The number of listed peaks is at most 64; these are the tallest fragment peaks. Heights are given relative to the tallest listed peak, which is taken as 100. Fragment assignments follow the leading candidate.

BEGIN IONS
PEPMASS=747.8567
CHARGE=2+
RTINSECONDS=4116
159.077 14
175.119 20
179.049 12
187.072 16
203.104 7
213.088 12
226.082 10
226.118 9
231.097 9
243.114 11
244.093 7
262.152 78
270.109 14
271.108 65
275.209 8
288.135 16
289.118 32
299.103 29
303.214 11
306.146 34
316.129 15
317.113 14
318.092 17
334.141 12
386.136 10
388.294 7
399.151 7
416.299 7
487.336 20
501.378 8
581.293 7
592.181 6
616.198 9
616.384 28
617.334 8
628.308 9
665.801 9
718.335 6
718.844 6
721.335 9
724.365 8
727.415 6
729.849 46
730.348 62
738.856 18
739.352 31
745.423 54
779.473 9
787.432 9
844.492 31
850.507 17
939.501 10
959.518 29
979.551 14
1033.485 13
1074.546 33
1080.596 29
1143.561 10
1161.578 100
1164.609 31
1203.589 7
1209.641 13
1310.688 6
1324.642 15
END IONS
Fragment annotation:
- 303.214: y2 +RK
- 416.299: y3 +L
- 487.336: y4 +A
- 616.384: y5 +E
- 745.423: y6 +E
- 844.492: y7 +V
- 959.518: y8 +D
- 1074.546: y9 +D
- 1161.578: y10 +S
- 581.293: y10(2+)
- 1324.642: y11 +Y
- 334.141: b2 +[+42.0106]-QY
- 727.415: y6-18
- 1143.561: y10-18
- 316.129: b2-18
- 317.113: b2-17
- 665.801: b11-18(2+)
- 306.146: a2
- 738.856: parent-18(2+)
- 739.352: parent-17(2+)
- 318.092: int(SDD)
Best hit: [+42.0106]-QYSDDVEEALRK
Match probability: 75%

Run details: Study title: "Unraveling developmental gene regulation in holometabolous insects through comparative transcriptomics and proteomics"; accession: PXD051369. The sample was prepared from Bombyx mori. Sample conditions: material: whole animal; time: pupa, day 3 post-pupation; stage: pupa. The enzyme used for digestion was trypsin. Precursors were fragmented using HCD; instrument: Orbitrap Exploris 480.